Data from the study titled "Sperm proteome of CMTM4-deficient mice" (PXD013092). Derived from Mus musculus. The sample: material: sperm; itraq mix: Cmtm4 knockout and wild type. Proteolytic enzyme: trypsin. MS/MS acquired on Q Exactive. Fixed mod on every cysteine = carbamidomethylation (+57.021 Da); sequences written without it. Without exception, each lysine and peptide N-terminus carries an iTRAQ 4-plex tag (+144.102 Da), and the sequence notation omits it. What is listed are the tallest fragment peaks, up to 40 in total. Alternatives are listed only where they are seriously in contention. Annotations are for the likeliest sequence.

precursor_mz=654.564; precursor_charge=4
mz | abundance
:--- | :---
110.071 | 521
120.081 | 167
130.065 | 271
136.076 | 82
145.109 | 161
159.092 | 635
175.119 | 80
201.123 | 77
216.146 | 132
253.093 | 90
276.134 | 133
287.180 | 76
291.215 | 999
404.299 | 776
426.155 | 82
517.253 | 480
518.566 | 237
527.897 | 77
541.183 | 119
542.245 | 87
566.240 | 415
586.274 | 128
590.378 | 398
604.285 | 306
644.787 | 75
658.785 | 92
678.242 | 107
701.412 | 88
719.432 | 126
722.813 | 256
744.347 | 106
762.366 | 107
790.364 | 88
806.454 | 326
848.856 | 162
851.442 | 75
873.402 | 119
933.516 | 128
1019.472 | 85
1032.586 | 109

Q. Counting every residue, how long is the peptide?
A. Residue count: 19.

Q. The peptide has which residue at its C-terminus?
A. Residue: lysine (K).

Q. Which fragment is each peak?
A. 291.22 -> y1 | 404.30 -> y2 | 159.09 -> imm W | 110.07 -> imm H | 517.25 -> b3 | 566.24 -> b13 3+ | 590.38 -> y3 | 806.45 -> y5 | 604.29 -> b4 | 722.81 -> b11 2+ | 848.86 -> b13 2+ | 145.11 -> whole tag | 216.15 -> b1 | 586.27 -> b4-H2O | 873.40 -> b6-H2O | 762.37 -> a5 | 658.79 -> b9 2+ | 253.09 -> int. HD | 790.36 -> b5 | 701.41 -> y4-H2O | 1019.47 -> b7 | 426.16 -> int. QHC | 527.90 -> b12 3+ | 201.12 -> int. LS | 287.18 -> y3-NH3 2+

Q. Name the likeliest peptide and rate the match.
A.
* AWDSWTQHCAGHDLSEWLK (0.99)

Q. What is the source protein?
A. Sperm acrosome-associated protein 5 (Spaca5, A2AE20), residues 127 to 145.

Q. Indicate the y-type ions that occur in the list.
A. y1, y2, y3 and y5.

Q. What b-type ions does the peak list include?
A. b1, b3, b4, b5, b7, b9, b11, b12 and b13.

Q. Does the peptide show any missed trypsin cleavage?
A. No site was missed.